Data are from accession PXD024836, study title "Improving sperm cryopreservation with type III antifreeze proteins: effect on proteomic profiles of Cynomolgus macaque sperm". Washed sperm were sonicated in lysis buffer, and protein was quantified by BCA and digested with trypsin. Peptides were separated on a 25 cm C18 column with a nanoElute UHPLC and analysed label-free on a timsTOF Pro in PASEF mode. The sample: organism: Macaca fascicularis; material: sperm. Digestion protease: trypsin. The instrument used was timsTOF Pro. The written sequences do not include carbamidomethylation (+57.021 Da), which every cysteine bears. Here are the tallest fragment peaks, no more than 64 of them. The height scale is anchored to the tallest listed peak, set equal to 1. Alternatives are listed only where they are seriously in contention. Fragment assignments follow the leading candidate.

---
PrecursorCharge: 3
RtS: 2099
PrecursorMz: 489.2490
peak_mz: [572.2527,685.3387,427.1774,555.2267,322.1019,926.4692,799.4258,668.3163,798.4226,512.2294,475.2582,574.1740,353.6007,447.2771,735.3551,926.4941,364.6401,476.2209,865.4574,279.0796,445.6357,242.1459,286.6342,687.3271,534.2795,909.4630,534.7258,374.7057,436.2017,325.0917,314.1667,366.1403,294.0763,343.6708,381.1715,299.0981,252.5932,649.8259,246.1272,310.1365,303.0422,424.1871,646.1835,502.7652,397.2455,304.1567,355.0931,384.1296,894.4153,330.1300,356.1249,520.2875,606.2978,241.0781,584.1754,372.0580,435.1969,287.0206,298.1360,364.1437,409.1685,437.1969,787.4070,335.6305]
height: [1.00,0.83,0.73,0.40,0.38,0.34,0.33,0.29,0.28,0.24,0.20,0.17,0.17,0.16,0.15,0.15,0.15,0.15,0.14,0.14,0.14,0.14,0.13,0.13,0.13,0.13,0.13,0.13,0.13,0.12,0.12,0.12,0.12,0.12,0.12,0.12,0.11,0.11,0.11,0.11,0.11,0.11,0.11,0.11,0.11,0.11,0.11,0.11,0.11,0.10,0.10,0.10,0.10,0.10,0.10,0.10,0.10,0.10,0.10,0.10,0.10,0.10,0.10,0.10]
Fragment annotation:
mz,ion
572.2527,y4
685.3387,y5
427.1774,b4
555.2267,y4-NH3
926.4692,y7
668.3163,b6
798.4226,y6
286.6342,y4^2
909.4630,y7-NH3
304.1567,y2
520.2875,y8^2
435.1969,y3
298.1360,b3
409.1685,b4-H2O
Leading candidate: PAEEIQIIHMER, 0.99
Mods: none
Chemical formula: C63H104N18O20S
Share of listed intensity explained: 41%
Measured neutral mass: 1464.725 Da
Stretches of unproven order: P1-E3, E11-R12